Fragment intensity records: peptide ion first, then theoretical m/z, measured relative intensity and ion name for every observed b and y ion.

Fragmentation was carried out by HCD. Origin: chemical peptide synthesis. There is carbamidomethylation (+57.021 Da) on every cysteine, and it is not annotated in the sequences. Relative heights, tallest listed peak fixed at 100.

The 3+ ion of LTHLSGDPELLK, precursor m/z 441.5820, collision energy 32
<peaks>
147.113 -> 44 [y1],
187.144 -> 7 [y3++],
215.139 -> 6 [b2],
260.197 -> 18 [y2],
276.661 -> 4 [b5++],
300.192 -> 100 [y5++],
305.171 -> 3 [b6++],
352.198 -> 35 [b3],
362.685 -> 24 [b7++],
373.281 -> 25 [y3],
465.282 -> 13 [b4],
475.733 -> 4 [b9++],
502.324 -> 22 [y4],
552.314 -> 14 [b5],
554.803 -> 5 [y10++],
599.376 -> 87 [y5],
605.327 -> 19 [y11++],
609.336 -> 10 [b6],
714.403 -> 4 [y6],
724.362 -> 41 [b7],
771.425 -> 7 [y7],
858.457 -> 8 [y8],
950.458 -> 4 [b9],
971.541 -> 7 [y9]
</peaks>

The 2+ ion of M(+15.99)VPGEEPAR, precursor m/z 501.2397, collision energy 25
<peaks>
175.119 -> 1 [y1],
247.111 -> 31 [b2],
343.209 -> 2 [y3],
344.164 -> 1 [b3],
378.188 -> 42 [y7++],
427.722 -> 1 [y8++],
472.251 -> 1 [y4],
530.228 -> 1 [b5],
601.294 -> 1 [y5],
658.315 -> 3 [y6],
755.368 -> 100 [y7],
854.437 -> 1 [y8]
</peaks>

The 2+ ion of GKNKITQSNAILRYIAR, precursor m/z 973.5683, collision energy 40
<peaks>
175.119 -> 100 [y1],
186.124 -> 89 [b2],
246.156 -> 22 [y2],
300.167 -> 46 [b3],
359.240 -> 9 [y3],
428.262 -> 34 [b4],
522.303 -> 32 [y4],
541.346 -> 30 [b5],
642.393 -> 12 [b6],
652.875 -> 4 [y11++],
678.405 -> 4 [y5],
703.399 -> 7 [y12++],
759.941 -> 9 [y13++],
770.452 -> 6 [b7],
791.489 -> 4 [y6],
823.989 -> 16 [y14++],
881.010 -> 13 [y15++],
1042.564 -> 6 [b10],
1176.685 -> 9 [y10],
1304.743 -> 9 [y11],
1405.791 -> 15 [y12],
1518.875 -> 4 [y13],
1772.018 -> 5 [b16]
</peaks>

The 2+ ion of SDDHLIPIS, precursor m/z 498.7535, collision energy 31
<peaks>
110.071 -> 1 [immonium H],
203.066 -> 1 [b2],
219.134 -> 4 [y2],
316.187 -> 23 [y3],
341.164 -> 3 [b6++],
389.690 -> 32 [b7++],
446.232 -> 1 [b8++],
455.152 -> 15 [b4],
568.236 -> 58 [b5],
681.320 -> 100 [b6],
778.373 -> 19 [b7],
891.457 -> 6 [b8]
</peaks>

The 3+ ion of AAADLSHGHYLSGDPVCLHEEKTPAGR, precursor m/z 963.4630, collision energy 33
<peaks>
175.119 -> 41 [y1],
329.146 -> 33 [b4],
400.230 -> 54 [y4],
430.704 -> 19 [b9++],
501.278 -> 23 [y5],
512.762 -> 41 [y9++],
629.373 -> 43 [y6],
649.320 -> 25 [y11++],
698.318 -> 37 [b14++],
747.380 -> 100 [y13++],
758.416 -> 47 [y7],
833.404 -> 17 [y15++],
887.458 -> 73 [y8],
1024.517 -> 67 [y9],
1136.548 -> 17 [b11],
1137.601 -> 37 [y10],
1297.632 -> 25 [y11],
1395.629 -> 48 [b14],
1493.753 -> 16 [y13]
</peaks>

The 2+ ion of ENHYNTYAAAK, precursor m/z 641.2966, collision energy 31
<peaks>
147.113 -> 40 [y1],
218.150 -> 33 [y2],
244.093 -> 7 [b2],
289.187 -> 19 [y3],
360.224 -> 10 [y4],
381.152 -> 32 [b3],
519.754 -> 100 [y9++],
523.287 -> 11 [y5],
544.215 -> 11 [b4],
576.775 -> 13 [y10++],
738.378 -> 33 [y7],
901.441 -> 64 [y8],
993.406 -> 20 [b8],
1038.500 -> 14 [y9],
1135.480 -> 12 [b10]
</peaks>

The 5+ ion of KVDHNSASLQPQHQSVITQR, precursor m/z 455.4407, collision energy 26
<peaks>
175.119 -> 13 [y1],
202.616 -> 4 [y3++],
259.158 -> 6 [y4++],
297.653 -> 2 [b5++],
303.178 -> 12 [y2],
341.169 -> 5 [b6++],
376.688 -> 13 [b7++],
398.551 -> 2 [y10+++],
404.225 -> 100 [y3],
420.204 -> 42 [b8++],
476.746 -> 37 [b9++],
480.257 -> 4 [b4],
484.767 -> 17 [y8++],
517.309 -> 60 [y4],
524.262 -> 10 [b14+++],
540.775 -> 33 [b10++],
553.273 -> 13 [b15+++],
589.302 -> 4 [b11++],
594.299 -> 1 [b5],
597.323 -> 58 [y10++],
616.378 -> 2 [y5],
653.331 -> 2 [b12++],
681.331 -> 2 [b6],
703.410 -> 8 [y6],
721.860 -> 2 [b13++],
752.369 -> 7 [b7],
785.890 -> 2 [b14++],
829.406 -> 11 [b15++],
831.468 -> 7 [y7],
839.401 -> 17 [b8],
878.940 -> 2 [b16++],
952.485 -> 8 [b9],
968.527 -> 11 [y8],
1080.543 -> 4 [b10]
</peaks>